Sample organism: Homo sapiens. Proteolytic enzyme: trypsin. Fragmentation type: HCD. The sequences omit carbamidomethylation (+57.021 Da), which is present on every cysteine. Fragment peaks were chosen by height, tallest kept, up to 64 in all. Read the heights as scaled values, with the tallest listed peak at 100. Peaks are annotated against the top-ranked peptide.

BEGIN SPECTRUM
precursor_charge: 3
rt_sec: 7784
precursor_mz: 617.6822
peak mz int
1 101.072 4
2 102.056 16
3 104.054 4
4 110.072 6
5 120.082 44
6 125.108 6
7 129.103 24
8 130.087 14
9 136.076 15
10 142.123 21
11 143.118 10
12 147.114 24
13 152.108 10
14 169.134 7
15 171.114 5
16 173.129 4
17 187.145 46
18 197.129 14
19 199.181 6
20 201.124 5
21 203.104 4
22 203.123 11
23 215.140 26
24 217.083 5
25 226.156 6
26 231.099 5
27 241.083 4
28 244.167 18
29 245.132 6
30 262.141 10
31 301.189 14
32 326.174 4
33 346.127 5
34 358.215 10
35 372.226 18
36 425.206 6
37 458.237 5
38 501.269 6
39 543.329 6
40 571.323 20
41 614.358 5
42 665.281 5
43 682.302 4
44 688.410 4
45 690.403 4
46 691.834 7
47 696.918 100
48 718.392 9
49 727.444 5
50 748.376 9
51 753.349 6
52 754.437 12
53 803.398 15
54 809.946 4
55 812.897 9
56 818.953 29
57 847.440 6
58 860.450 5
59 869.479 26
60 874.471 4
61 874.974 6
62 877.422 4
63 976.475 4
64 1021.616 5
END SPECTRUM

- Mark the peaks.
  696.918	y13++
187.145	a2
818.953	y15++
869.479	y16++
215.140	b2
129.103	y1-H2O
147.114	y1
372.226	y4
244.167	y2
102.056	immonium E
301.189	y3
197.129	b2-H2O
130.087	y1-NH3
754.437	y14++
226.156	y2-H2O
501.269	y5
614.358	y6
231.099	int TE
727.444	y7
346.127	int TED
688.410	y13-NH3++
203.104	int TE-CO
326.174	b3-H2O
809.946	y15-H2O++

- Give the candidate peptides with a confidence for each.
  {"LTEDPAERVLLLEAGPK": "99%"}

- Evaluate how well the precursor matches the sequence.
  The calculated m/z equals 617.6789; accordingly, the error equals +5.3 ppm.

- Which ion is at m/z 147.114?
  m/z 147.114: y1, the last residue (K), charge 1+.

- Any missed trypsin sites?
  Missed cleavages: 1; C-terminal to R8.

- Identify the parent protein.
  Choline dehydrogenase, mitochondrial (CHDH, Q8NE62), residues 59 to 75.